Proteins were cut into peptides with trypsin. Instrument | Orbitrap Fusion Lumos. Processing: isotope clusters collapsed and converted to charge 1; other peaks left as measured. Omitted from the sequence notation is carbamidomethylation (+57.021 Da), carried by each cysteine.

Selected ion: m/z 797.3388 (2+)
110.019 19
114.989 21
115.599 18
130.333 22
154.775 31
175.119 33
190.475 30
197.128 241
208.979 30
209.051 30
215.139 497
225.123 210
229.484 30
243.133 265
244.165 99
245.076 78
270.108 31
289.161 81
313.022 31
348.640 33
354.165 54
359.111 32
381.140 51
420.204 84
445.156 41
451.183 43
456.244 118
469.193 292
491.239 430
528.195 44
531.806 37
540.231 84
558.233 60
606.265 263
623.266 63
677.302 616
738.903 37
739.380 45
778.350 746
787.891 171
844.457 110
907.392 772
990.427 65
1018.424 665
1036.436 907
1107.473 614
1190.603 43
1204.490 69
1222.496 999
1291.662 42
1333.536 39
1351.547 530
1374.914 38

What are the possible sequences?
ELEDAT(fo)ETADAMNR
Match probability: 90%
Alternatives: nothing close

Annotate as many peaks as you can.
175.119 = y1, 289.161 = y2, 420.204 = y3, 491.239 = y4, 606.265 = y5, 677.302 = y6, 778.350 = y7, 907.392 = y8, 1036.436 = y9, 1107.473 = y10, 1222.496 = y11, 1351.547 = y12, 243.133 = b2, 1018.424 = y9-H2O, 1204.490 = y11-H2O, 1333.536 = y12-H2O, 225.123 = b2-H2O, 354.165 = b3-H2O, 469.193 = b4-H2O, 540.231 = b5-H2O, 215.139 = a2, 245.076 = internal ED, 445.156 = internal EDAT(fo)

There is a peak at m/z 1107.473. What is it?
Ion: y10. m/z: 1107.473. Corresponds to the last 10 residues (ATETADAMNR), charge 1+.

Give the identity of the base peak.
m/z 1222.496, ion y11, the last 11 residues (DATETADAMNR), charge 1+.

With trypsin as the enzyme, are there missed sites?
Missed cleavages: none.